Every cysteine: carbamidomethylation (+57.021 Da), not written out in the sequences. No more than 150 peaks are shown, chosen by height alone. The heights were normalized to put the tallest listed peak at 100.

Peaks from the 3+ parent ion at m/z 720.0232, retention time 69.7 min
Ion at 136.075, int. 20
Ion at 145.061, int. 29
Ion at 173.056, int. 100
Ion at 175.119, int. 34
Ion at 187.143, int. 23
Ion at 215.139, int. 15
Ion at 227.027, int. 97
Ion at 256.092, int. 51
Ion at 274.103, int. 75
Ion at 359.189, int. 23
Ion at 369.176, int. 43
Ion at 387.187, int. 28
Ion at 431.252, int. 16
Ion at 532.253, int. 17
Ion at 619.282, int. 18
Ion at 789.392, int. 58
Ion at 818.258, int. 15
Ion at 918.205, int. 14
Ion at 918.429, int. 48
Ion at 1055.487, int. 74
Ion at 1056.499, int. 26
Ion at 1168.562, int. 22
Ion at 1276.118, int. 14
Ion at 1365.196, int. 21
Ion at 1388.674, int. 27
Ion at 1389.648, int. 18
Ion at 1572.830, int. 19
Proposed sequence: (carb)-ETLLNGVGYLHEGLSPMER
Reliability: 90%
Precursor error: -2.2 ppm; Intensity explained: 77%; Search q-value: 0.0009; From protein: U5 small nuclear ribonucleoprotein 200 kDa helicase (SNRNP200, O75643); Taxon: Homo sapiens; Observed mass: 2157.048 Da
Marked peaks: 136.08 (imm. Y) | 145.06 (a1) | 173.06 (b1) | 175.12 (y1) | 187.14 (internal TL-CO) | 215.14 (internal TL) | 256.09 (b2-H2O) | 274.10 (b2) | 359.19 (a3) | 369.18 (b3-H2O) | 387.19 (b3) | 532.25 (y4) | 619.28 (y5) | 789.39 (y7) | 918.43 (y8) | 1055.49 (y9) | 1056.50 (y9 13C) | 1168.56 (y10) | 1388.67 (y12)

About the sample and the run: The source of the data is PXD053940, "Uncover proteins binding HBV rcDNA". Taxonomy: Homo sapiens. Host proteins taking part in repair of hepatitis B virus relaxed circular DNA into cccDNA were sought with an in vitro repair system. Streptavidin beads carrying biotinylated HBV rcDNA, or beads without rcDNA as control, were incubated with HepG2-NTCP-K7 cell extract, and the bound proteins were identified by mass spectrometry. Sample details: strain: HepG2-NTCP-K7; material: cell extract; time: 5 min; extract: streptavidin bead pull-down, urea elution. Enzyme used for proteolysis: trypsin. Note that the data were acquired on Orbitrap Exploris 480 with HCD fragmentation.